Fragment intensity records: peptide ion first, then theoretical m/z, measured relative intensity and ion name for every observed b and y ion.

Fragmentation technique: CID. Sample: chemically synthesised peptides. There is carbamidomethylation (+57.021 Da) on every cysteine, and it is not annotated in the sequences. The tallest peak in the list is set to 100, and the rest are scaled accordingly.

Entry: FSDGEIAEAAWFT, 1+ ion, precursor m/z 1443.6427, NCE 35
536.199 : 2 "b5"
649.283 : 2 "b6"
720.320 : 3 "b7"
724.330 : 2 "y6"
795.367 : 4 "y7"
849.362 : 8 "b8"
920.400 : 15 "b9"
991.437 : 43 "b10"
1094.515 : 1 "y10"
1177.516 : 80 "b11"
1296.574 : 5 "y12"
1324.584 : 100 "b12"

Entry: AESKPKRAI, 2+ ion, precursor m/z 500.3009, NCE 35
201.087 : 4 "b2"
288.119 : 2 "b3"
356.745 : 6 "y6²⁺"
359.240 : 3 "y3"
399.235 : 10 "b7²⁺"
400.261 : 100 "y7²⁺"
416.214 : 2 "b4"
434.754 : 10 "b8²⁺"
464.782 : 6 "y8²⁺"
487.335 : 3 "y4"
584.388 : 93 "y5"
712.483 : 3 "y6"
799.515 : 10 "y7"

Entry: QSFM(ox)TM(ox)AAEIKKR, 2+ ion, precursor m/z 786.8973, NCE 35
303.214 : 11 "y2"
431.309 : 17 "y3"
544.393 : 33 "y4"
673.436 : 17 "y5"
679.352 : 22 "y11²⁺"
722.868 : 100 "y12²⁺"
744.473 : 17 "y6"
815.510 : 17 "y7"
962.545 : 11 "y8"
1063.593 : 11 "y9"
1398.676 : 11 "b12"

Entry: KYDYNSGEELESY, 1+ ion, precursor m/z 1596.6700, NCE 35
570.256 : 1 "b4"
684.299 : 7 "b5"
771.331 : 6 "b6"
828.352 : 5 "b7"
913.379 : 3 "y8"
957.395 : 24 "b8"
1027.422 : 4 "y9"
1086.438 : 36 "b9"
1190.485 : 11 "y10"
1199.521 : 56 "b10"
1305.512 : 2 "y11"
1328.564 : 100 "b11"
1415.596 : 57 "b12"
1468.575 : 3 "y12"

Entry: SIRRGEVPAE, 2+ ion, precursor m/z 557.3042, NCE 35
201.123 : 1 "b2"
219.098 : 10 "y2"
285.677 : 6 "b5²⁺"
316.150 : 67 "y3"
350.198 : 100 "b6²⁺"
357.224 : 6 "b3"
399.733 : 28 "b7²⁺"
415.219 : 23 "y4"
448.259 : 16 "b8²⁺"
457.246 : 17 "y8²⁺"
483.778 : 45 "b9²⁺"
513.326 : 20 "b4"
570.347 : 10 "b5"
699.390 : 12 "b6"
757.384 : 12 "y7"
798.458 : 12 "b7"
913.485 : 3 "y8"